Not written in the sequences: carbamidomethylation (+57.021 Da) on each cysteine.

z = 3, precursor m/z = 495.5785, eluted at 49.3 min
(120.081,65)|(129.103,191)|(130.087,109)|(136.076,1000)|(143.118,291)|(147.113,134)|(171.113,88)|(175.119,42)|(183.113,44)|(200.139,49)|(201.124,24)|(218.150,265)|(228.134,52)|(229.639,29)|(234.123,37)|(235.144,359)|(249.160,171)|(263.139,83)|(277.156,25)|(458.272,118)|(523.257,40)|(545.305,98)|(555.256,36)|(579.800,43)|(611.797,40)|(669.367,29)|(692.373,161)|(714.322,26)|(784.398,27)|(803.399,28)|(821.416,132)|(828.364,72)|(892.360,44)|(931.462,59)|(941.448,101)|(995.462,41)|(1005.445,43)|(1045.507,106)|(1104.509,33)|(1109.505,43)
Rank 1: VYINFDRPM(+15.99)DAK
P(correct): 90%
Molecular formula: C66H101N17O20S | Calculated mass: 1483.7130 Da | Mass error: +0.5 ppm | Intensity explained: 68% | Measured neutral mass: 1483.714 Da | Order not shown by the fragments: V1-Y2, F5-D10
Peak labels: y1 (147.113), y2 (218.150), y8 (995.462), y9 (1109.505), y9++ (555.256), y10++ (611.797), b2 (263.139), y1-H2O (129.103), y1-NH3 (130.087), y2-H2O (200.139), y2-NH3 (201.124), y6-CH4SO (669.367), y7-CH4SO (784.398), y8-CH4SO (931.462), y9-CH4SO (1045.507), y9-CH4SO++ (523.257), y10-CH4SO++ (579.800), a2 (235.144), internal-IN (228.134), internal-YI-CO (249.160), internal-YI (277.156), Imm-F (120.081), Imm-Y (136.076)

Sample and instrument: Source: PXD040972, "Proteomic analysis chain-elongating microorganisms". Recorded for this sample: organism: Clostridium kluyveri-dominated enrichment culture; material: cell pellet; medium: mineral medium. The proteins were cleaved with trypsin. Tandem mass spectra were obtained on Q Exactive by means of HCD fragmentation.